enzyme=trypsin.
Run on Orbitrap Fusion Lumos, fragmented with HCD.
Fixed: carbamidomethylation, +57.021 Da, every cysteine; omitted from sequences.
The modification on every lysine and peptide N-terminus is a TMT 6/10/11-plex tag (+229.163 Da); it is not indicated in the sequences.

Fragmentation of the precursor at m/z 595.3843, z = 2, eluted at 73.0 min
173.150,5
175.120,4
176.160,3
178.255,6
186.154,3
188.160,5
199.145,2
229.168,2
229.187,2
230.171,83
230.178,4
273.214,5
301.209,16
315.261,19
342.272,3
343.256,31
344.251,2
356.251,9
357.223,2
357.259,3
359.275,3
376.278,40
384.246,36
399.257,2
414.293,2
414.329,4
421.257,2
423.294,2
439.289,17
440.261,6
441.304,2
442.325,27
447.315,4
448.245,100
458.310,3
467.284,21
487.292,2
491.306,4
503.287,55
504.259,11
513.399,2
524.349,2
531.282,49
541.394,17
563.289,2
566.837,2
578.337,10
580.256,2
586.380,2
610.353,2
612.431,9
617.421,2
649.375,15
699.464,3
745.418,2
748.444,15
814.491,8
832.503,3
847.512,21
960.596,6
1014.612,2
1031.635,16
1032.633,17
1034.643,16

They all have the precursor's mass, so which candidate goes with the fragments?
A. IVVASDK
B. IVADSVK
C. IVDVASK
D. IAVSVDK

A.

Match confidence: 99%
Ions assigned: 376.28 (y1 +K); 491.31 (y2 +D); 578.34 (y3 +S); 649.38 (y4 +A); 748.44 (y5 +V); 847.51 (y6 +V); 343.26 (b1 +I); 442.33 (b2 +V); 541.39 (b3 +V); 612.43 (b4 +A); 699.46 (b5 +S); 814.49 (b6 +D); 315.26 (a1); 414.33 (a2); 513.40 (a3); 586.38 (precursor-H2O++); 230.17 (tag ion)